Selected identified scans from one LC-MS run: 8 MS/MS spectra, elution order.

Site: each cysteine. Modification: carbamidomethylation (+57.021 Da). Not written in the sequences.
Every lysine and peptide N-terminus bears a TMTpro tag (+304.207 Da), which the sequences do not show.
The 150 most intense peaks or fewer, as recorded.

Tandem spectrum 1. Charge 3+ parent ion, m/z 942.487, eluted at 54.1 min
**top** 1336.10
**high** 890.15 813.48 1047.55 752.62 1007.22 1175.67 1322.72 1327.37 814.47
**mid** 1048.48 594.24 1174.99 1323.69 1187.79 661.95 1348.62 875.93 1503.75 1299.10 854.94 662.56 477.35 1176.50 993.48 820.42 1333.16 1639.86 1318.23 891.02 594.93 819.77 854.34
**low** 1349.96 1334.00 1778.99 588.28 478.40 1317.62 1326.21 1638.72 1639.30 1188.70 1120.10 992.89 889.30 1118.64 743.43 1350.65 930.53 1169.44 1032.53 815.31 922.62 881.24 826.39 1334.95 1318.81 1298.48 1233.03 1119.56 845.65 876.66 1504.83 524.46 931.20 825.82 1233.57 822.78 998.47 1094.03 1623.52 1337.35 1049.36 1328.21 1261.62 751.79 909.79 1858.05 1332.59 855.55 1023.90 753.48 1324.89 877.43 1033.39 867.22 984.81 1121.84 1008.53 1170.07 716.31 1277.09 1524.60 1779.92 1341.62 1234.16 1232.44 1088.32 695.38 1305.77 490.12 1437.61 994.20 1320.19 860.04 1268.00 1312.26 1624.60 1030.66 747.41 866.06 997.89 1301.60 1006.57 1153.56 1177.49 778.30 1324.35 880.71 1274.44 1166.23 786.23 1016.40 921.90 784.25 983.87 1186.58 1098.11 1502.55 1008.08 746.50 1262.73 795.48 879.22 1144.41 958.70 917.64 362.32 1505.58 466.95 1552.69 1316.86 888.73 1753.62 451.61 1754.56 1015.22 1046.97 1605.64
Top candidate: GDYKDNSDFGAPHPQVQSVR - high
Mods: only the fixed ones
Backbone bonds with an ion: 8 of 19
Taxon: Mus musculus
Measured neutral mass: 2824.439 Da
Fragment assignments: y(7) at 813.48 | y(9) at 1047.55 | y(9)^2 at 524.46 | y(10) at 1118.64 | y(11) at 1175.67 | y(12) at 1322.72 | y(12)^2 at 661.95 | y(18)^2 at 1174.99 | b(2) at 477.35 | b(5) at 1187.79 | b(5)^2 at 594.24 | b(8) at 1503.75 | b(8)^2 at 752.62 | b(11) at 1778.99 | b(11)^2 at 890.15 | b(13)^2 at 1007.22 | b(19)^2 at 1326.21 | y(7) M+1 at 814.47 | y(9) M+1 at 1048.48 | y(11) M+1 at 1176.50 | b(5) M+1 at 1188.70 | y(12) M+1 at 1323.69 | b(8) M+1 at 1504.83 | b(11) M+1 at 1779.92

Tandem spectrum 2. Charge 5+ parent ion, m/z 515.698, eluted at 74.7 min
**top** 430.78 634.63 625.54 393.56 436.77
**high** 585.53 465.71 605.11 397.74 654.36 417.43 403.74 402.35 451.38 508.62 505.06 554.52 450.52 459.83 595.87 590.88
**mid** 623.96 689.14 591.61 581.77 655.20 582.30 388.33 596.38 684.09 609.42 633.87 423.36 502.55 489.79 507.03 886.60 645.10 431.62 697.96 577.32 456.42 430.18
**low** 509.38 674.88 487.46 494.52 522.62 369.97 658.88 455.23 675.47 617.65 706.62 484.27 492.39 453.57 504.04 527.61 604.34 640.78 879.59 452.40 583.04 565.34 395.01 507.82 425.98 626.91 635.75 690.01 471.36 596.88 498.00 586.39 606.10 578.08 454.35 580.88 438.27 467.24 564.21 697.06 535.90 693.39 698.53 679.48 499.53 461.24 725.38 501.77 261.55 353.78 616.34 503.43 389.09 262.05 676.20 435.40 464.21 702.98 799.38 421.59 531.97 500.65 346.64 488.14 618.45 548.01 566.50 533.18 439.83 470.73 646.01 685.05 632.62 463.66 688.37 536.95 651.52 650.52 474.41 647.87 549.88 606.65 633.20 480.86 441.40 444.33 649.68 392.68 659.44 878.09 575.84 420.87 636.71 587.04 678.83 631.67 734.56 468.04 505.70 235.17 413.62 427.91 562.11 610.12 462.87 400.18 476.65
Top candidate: LKGEATVSFDDPPSAK - high
Mods: only the fixed ones
Backbone bonds with an ion: 8 of 15
Measured neutral mass: 2573.454 Da
Fragment assignments: y(1) at 451.38 | y(3) at 609.42 | y(5)^2 at 402.35 | y(6)^2 at 459.83 | y(8)^2 at 590.88 | y(9)^2 at 634.63 | b(5)^2 at 554.52 | b(6)^2 at 605.11 | b(7)^2 at 654.36 | y(8)-18^2 at 581.77 | y(9)-18^2 at 625.54 | b(8)-18^2 at 689.14 | a(3) at 879.59 | y(1) M+1 at 452.40

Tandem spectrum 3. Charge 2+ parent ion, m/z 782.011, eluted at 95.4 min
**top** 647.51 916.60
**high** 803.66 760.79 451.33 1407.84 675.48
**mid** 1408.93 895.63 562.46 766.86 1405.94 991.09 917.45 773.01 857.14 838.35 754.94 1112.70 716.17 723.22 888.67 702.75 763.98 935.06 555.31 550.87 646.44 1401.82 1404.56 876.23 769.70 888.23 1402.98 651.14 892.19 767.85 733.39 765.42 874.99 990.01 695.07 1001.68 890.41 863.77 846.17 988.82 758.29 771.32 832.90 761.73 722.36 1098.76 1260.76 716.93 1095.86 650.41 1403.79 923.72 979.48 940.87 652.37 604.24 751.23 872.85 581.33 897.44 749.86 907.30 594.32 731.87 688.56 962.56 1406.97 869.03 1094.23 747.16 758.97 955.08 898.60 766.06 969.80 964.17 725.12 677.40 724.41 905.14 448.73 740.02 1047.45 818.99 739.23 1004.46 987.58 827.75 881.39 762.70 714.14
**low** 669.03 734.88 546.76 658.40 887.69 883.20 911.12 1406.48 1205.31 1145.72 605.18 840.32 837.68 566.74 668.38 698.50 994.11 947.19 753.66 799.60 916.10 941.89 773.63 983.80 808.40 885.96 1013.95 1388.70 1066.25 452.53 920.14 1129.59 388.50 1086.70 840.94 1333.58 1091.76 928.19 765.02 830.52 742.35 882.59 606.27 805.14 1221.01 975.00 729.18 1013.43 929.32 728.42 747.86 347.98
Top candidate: GSLLQIPVK - high
Mods: only the fixed ones
Backbone bonds with an ion: 5 of 8
Taxon: Mus musculus
Measured neutral mass: 1562.007 Da
Fragment assignments: y(1) at 451.33 | y(3) at 647.51 | y(4) at 760.79 | y(5) at 888.67 | b(3) at 562.46 | b(4) at 675.48 | b(5) at 803.66 | b(6) at 916.60 | b(8) at 1112.70 | parent-18^2 at 773.01 | y(4) M+1 at 761.73 | b(6) M+1 at 917.45

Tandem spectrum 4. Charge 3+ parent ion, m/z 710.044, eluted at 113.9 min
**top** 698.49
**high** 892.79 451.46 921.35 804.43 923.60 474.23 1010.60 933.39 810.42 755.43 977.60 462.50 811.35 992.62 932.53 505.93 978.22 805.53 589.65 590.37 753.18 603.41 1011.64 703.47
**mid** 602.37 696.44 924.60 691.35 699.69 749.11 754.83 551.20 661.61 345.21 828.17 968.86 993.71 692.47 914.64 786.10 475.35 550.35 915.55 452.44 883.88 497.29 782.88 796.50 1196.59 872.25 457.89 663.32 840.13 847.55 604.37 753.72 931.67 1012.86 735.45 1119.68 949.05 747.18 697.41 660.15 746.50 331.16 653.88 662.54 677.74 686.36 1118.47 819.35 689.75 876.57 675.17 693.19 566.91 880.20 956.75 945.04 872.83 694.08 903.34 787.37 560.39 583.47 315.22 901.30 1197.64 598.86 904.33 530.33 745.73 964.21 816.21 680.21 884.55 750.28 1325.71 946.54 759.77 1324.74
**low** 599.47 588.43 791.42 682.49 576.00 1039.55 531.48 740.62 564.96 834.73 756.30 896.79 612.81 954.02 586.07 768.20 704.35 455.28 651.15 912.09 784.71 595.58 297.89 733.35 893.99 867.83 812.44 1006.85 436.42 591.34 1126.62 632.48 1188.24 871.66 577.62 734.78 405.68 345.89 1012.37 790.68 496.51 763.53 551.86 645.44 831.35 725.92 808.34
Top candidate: MFIGGLSWQTTQEGLR - high
Mods: only the fixed ones
Backbone bonds with an ion: 12 of 15
Taxon: Mus musculus
Measured neutral mass: 2127.110 Da
Fragment assignments: y(3) at 345.21 | y(4) at 474.23 | y(5) at 602.37 | y(6) at 703.47 | y(7) at 804.43 | y(8) at 932.53 | y(10)^2 at 603.41 | b(3) at 696.44 | b(5) at 810.42 | b(6) at 923.60 | b(7) at 1010.60 | b(7)^2 at 505.93 | b(8) at 1196.59 | b(9) at 1324.74 | b(12)^2 at 828.17 | b(13)^2 at 892.79 | b(14)^2 at 921.35 | b(15)^2 at 977.60 | b(4)-18 at 735.45 | b(7)-18 at 992.62 | y(4) M+1 at 475.35 | b(3) M+1 at 697.41 | y(6) M+1 at 704.35 | y(7) M+1 at 805.53 | b(6) M+1 at 924.60 | b(7)-18 M+1 at 993.71 | b(7) M+1 at 1011.64 | b(8) M+1 at 1197.64

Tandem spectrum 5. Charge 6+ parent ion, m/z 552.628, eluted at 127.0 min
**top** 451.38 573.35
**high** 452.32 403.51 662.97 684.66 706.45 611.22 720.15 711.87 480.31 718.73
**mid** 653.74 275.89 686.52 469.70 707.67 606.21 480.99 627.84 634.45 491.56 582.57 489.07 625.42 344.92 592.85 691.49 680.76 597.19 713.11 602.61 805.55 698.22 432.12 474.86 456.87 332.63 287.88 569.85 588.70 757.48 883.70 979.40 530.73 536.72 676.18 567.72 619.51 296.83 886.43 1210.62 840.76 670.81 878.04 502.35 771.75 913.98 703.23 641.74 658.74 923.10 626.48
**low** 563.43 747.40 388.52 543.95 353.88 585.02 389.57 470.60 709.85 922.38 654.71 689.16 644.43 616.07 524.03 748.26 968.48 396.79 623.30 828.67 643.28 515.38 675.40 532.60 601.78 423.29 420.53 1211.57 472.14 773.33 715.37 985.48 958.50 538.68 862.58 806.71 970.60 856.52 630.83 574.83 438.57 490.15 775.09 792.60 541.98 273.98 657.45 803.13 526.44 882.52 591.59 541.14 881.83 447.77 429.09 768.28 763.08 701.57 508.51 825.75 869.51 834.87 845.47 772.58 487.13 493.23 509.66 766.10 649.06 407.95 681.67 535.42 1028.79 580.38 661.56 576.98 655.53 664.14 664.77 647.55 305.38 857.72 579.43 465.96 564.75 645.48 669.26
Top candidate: DATNVGDEGGFAPNILENSEALELVK - high
Mods: only the fixed ones
Backbone bonds with an ion: 12 of 25
Taxon: Mus musculus
Measured neutral mass: 3309.724 Da
Fragment assignments: y(1) at 451.38 | y(2)^2 at 275.89 | y(4) at 792.60 | y(6)^2 at 489.07 | y(10)^2 at 718.73 | b(2) at 491.56 | b(4) at 706.45 | b(5) at 805.55 | b(5)^2 at 403.51 | b(6) at 862.58 | b(9)^2 at 582.57 | b(11)^2 at 684.66 | b(12)^2 at 720.15 | y(1) M+1 at 452.32 | b(5) M+1 at 806.71

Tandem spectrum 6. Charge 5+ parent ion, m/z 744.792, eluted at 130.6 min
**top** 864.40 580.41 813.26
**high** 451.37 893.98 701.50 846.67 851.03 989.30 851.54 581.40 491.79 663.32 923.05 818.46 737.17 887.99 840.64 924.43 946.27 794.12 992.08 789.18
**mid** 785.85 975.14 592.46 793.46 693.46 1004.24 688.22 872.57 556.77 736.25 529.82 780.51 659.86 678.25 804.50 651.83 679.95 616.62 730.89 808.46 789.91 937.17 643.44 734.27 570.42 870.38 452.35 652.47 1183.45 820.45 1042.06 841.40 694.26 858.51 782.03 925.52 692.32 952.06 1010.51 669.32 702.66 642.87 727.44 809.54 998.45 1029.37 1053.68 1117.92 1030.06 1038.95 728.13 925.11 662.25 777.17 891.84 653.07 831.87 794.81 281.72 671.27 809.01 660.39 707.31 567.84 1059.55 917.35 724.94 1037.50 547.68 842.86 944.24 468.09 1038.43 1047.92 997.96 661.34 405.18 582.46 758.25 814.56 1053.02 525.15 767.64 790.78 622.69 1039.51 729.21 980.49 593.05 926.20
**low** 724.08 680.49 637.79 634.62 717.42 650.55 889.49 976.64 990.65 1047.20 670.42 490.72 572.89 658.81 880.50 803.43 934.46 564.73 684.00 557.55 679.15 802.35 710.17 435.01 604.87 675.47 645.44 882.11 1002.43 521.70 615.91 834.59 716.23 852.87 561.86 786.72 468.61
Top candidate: EKLCYVALDFEQEMATAASSSSLEK - high
Mods: only the fixed ones
Backbone bonds with an ion: 15 of 24
Measured neutral mass: 3718.924 Da
Fragment assignments: y(1) at 451.37 | y(2) at 580.41 | y(3) at 693.46 | y(4) at 780.51 | y(8)^2 at 556.77 | y(9)^2 at 592.46 | y(13)^2 at 808.46 | y(14)^2 at 872.57 | y(15)^2 at 937.17 | b(4)^2 at 570.42 | b(5)^2 at 651.83 | b(6)^2 at 701.50 | b(7)^2 at 737.17 | b(8)^2 at 793.46 | b(9)^2 at 851.03 | b(10)^2 at 924.43 | b(11)^2 at 989.30 | y(1) M+1 at 452.35 | y(2) M+1 at 581.40 | y(3) M+1 at 694.26

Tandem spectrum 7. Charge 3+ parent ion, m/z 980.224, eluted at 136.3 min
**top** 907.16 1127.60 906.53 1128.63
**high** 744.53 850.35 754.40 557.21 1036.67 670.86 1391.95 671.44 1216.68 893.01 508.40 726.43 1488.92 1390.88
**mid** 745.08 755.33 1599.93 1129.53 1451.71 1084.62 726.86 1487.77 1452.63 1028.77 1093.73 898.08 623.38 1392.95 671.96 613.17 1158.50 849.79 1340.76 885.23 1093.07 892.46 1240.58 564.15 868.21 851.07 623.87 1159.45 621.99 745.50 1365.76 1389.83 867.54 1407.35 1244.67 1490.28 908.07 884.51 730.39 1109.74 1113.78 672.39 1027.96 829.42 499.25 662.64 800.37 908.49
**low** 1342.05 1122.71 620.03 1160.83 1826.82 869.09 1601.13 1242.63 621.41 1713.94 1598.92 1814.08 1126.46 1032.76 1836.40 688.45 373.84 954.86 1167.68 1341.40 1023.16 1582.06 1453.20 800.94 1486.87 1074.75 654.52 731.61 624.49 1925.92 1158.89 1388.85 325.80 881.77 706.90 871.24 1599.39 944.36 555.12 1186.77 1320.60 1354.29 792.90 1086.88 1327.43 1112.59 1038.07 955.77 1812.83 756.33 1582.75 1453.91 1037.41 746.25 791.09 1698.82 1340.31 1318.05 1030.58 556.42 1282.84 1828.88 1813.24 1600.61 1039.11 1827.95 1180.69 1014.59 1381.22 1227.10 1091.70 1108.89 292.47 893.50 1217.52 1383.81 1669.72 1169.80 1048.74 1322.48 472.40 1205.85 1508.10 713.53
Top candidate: FKLDLDFPNLPYLMDGK - high
Mods: only the fixed ones
Backbone bonds with an ion: 12 of 16
Taxon: Mus musculus
Measured neutral mass: 2937.650 Da
Fragment assignments: y(2) at 508.40 | y(3) at 623.38 | y(4) at 754.40 | y(6) at 1030.58 | y(7) at 1127.60 | y(8) at 1240.58 | y(10) at 1451.71 | y(10)^2 at 726.43 | y(11) at 1598.92 | y(12) at 1713.94 | y(13) at 1826.82 | b(2) at 884.51 | b(4) at 1112.59 | b(4)^2 at 557.21 | b(6) at 1340.76 | b(6)^2 at 670.86 | b(7) at 1487.77 | b(7)^2 at 744.53 | b(9) at 1698.82 | b(9)^2 at 850.35 | b(10)^2 at 906.53 | b(12)^2 at 1036.67 | b(14)^2 at 1158.50 | y(4) M+1 at 755.33 | y(7) M+1 at 1128.63 | y(10) M+1 at 1452.63 | y(13) M+1 at 1827.95

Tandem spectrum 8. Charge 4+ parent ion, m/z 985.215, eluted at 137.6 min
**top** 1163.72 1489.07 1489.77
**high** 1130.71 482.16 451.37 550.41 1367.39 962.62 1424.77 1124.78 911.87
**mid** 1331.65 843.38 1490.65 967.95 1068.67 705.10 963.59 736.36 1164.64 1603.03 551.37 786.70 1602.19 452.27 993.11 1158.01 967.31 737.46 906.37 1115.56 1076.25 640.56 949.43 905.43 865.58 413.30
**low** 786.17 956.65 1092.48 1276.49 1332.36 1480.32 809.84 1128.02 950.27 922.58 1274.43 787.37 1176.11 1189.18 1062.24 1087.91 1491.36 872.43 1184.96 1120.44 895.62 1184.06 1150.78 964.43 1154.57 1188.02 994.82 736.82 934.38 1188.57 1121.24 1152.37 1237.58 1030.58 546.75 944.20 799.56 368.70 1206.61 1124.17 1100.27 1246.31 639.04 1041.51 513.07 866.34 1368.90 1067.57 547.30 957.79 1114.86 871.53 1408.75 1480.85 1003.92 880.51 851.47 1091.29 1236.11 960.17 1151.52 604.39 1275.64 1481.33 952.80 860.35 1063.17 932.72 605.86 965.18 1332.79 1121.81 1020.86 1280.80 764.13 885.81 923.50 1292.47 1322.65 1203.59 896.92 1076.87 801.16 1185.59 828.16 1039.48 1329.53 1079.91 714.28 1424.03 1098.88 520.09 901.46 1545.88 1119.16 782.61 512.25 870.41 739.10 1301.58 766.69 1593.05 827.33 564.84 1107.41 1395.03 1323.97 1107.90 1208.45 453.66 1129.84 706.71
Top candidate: NADGFIDLEEYIGDMYSHDGNADEPEWVK - high
Mods: only the fixed ones
Backbone bonds with an ion: 11 of 28
Taxon: Mus musculus
Measured neutral mass: 3936.831 Da
Fragment assignments: y(1) at 451.37 | y(2) at 550.41 | y(3) at 736.36 | y(4) at 865.58 | y(5) at 962.62 | y(5)^2 at 482.16 | y(7) at 1206.61 | y(15)^2 at 1041.51 | y(18)^2 at 1184.06 | y(22)^3 at 967.95 | b(6) at 922.58 | b(10) at 1408.75 | b(10)^2 at 705.10 | b(24)^2 at 1489.07 | y(1) M+1 at 452.27 | y(2) M+1 at 551.37 | b(6) M+1 at 923.50 | y(5) M+1 at 963.59

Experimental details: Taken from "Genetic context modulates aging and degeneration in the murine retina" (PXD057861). The sample analysed here came from Mus musculus. Proteomics part of a multi-omics study of retinal aging across nine genetically diverse mouse strains (C57BL/6J, 129S1/SvImJ, NZO/HlLtJ, WSB/EiJ, CAST/EiJ, PWK/PhJ, NOD/ShiLtJ, A/J, BALB/cJ) at 4, 12 and 18+ months in both sexes. Retinal samples were randomized into TMTpro 16-plex multiplexes with a pooled carrier channel, so each run mixes strains and ages. Experimental condition: material: retina; mixed conditions: nine mouse strains at 4, 12 and 18 months, both sexes, plus pooled carrier channel. Enzyme: trypsin. Setup: Orbitrap Eclipse, CID. MS2 resolution: low (0.5 m/z tolerance).